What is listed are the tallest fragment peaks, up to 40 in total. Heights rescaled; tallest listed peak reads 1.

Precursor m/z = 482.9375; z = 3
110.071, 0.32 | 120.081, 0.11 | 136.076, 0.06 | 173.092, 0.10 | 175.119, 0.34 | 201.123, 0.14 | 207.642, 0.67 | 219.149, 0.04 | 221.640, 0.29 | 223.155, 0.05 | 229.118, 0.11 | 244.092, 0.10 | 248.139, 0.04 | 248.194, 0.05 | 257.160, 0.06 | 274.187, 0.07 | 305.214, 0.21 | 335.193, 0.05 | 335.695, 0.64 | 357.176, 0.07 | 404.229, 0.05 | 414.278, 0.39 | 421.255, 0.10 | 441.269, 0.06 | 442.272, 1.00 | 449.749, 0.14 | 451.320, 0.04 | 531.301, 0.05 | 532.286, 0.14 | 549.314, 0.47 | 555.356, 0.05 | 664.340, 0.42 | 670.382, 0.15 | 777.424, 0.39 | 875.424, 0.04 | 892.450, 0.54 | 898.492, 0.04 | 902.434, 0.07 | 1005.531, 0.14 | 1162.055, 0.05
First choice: (tmtpro)-HIN(deam)IDQFVR (near certain, 99%)
Modified residues: a TMTpro tag on the N-terminus and deamidation on N3
Chemical formula: C59[13C]7H104N16[15N]2O18
Calculated mass: 1445.7952 Da
Precursor error: -3.1 ppm
Bond coverage: 8 of 8
Source protein: Apolipoprotein B-100 (APOB, P04114)
Protein positions: 2101-2109
Residues whose order the peaks leave open: none
Peak labels: 175.119 [y_1], 274.187 [y_2], 421.255 [y_3], 549.314 [y_4], 664.340 [y_5], 777.424 [y_6], 892.450 [y_7], 1005.531 [y_8], 442.272 [b_1], 221.640 [b_1++], 555.356 [b_2], 670.382 [b_3], 335.695 [b_3++], 898.492 [b_5], 449.749 [b_5++], 257.160 [y_2-NH3], 404.229 [y_3-NH3], 531.301 [y_4-H2O], 532.286 [y_4-NH3], 875.424 [y_7-NH3], 414.278 [a_1], 201.123 [IN(deam)-CO internal], 229.118 [IN(deam) internal], 244.092 [DQ internal], 357.176 [IDQ internal], 110.071 [immonium H], 120.081 [immonium F], 305.214 [whole tag]

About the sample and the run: The sample is from Homo sapiens. The sample was digested using trypsin. Data were collected with HCD fragmentation on Orbitrap Exploris 480.